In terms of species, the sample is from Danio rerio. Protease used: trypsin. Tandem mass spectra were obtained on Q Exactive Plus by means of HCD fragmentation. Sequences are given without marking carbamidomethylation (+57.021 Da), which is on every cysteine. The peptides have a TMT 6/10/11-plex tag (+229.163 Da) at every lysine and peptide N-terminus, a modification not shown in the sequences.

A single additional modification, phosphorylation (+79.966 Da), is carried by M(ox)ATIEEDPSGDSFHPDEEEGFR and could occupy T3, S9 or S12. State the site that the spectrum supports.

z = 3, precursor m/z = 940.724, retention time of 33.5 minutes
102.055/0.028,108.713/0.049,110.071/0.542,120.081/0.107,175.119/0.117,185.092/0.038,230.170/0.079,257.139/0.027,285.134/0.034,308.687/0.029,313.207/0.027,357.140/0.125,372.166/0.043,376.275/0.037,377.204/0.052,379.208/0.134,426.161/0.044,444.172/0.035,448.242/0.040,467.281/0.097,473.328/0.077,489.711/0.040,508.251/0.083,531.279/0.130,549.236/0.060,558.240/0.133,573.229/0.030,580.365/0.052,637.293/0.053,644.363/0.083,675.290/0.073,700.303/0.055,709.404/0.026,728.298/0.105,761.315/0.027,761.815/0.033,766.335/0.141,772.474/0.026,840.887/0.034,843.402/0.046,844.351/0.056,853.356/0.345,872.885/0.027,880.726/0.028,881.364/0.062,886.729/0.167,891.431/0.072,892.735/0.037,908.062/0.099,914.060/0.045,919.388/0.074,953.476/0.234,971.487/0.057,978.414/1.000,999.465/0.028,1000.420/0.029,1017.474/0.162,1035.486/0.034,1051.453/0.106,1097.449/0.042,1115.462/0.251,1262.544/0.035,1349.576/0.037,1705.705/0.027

M(ox)AT(ph)IEEDPSGDSFHPDEEEGFR, modified at T3. For y15^2 at 853.356 and b6 at 1000.420, T3 gives a match and placement on S9 gives none. For y11^2 at 675.290, y15^2 at 853.356 and y11 at 1349.576, T3 gives a match and placement on S12 gives none.

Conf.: very strong, 99%
Ion assignments: 175.119 -> y1 +R | 379.208 -> y3 +GF | 508.251 -> y4 +E | 637.293 -> y5 +E | 766.335 -> y6 +E | 881.364 -> y7 +D | 978.414 -> y8 +P | 489.711 -> y8^2 | 558.240 -> y9^2 +H | 1262.544 -> y10 +F | 1349.576 -> y11 +S | 675.290 -> y11^2 | 761.315 -> y13^2 +GD | 853.356 -> y15^2 +PS | 377.204 -> b1 +M(ox) | 448.242 -> b2 +A | 1000.420 -> b6 | 549.236 -> y9-18^2 | 844.351 -> y15-18^2 | 531.279 -> b3-98 | 644.363 -> b4-98 | 1017.474 -> b7-98 | 1051.453 -> b7-64 | 1097.449 -> b7-18 | 872.885 -> b14-98^2 | 908.062 -> precursor-98^3 | 919.388 -> precursor-64^3 | 185.092 -> int. PS | 257.139 -> int. FH-28 | 285.134 -> int. FH | 357.140 -> int. DPSG | 372.166 -> int. SFH | 444.172 -> int. PSGDS | 102.055 -> imm(E) | 110.071 -> imm(H) | 120.081 -> imm(F) | 230.170 -> intact tag | 761.815 -> y13^2 iso1